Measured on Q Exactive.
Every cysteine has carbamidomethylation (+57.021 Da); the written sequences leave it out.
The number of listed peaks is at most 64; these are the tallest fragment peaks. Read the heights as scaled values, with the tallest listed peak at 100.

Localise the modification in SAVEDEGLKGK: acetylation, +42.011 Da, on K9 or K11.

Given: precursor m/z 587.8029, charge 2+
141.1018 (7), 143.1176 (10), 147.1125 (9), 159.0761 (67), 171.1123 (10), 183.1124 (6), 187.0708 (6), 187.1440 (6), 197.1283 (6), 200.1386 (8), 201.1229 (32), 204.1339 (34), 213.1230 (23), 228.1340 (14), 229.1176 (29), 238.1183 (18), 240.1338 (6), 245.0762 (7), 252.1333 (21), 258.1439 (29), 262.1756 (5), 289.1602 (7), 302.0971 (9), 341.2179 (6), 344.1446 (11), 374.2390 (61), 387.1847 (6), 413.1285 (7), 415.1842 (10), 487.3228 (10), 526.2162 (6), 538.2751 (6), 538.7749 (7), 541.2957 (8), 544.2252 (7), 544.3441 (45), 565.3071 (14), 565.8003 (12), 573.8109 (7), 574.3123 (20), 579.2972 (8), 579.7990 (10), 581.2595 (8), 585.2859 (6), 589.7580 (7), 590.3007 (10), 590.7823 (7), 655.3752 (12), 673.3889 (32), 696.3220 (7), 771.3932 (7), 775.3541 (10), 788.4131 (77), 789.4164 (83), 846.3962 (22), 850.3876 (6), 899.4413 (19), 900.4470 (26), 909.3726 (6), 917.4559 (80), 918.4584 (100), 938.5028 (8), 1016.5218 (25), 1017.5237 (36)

The ions y(1) at 147.1125 and y(2) at 204.1339 fit K9 and not K11. It is on K9, making the peptide SAVEDEGLK[Acetyl]GK.

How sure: 90%
Lower-ranked matches: SAVEDEGLKGK[Acetyl] (prob. 10%)
Peak annotations under the best match:
m/z 917.4559: y(8)
m/z 788.4131: y(7)
m/z 159.0761: b(2)
m/z 374.2390: y(3)
m/z 544.3441: y(5)
m/z 204.1339: y(2)
m/z 201.1229: VE-CO internal
m/z 673.3889: y(6)
m/z 258.1439: b(3)
m/z 229.1176: VE internal
m/z 1016.5218: y(9)
m/z 899.4413: y(8)-H2O
m/z 228.1340: K[Acetyl]G internal
m/z 655.3752: y(6)-H2O
m/z 344.1446: VED internal
m/z 171.1123: AV internal
m/z 487.3228: y(4)
m/z 415.1842: AVED internal
m/z 143.1176: immonium K(ac)
m/z 302.0971: DEG internal
m/z 147.1125: y(1)
m/z 200.1386: K[Acetyl]G-CO internal
m/z 771.3932: y(7)-NH3
m/z 245.0762: ED internal
m/z 387.1847: b(4)
m/z 341.2179: GLK[Acetyl] internal
m/z 187.0708: EG internal
m/z 240.1338: b(3)-H2O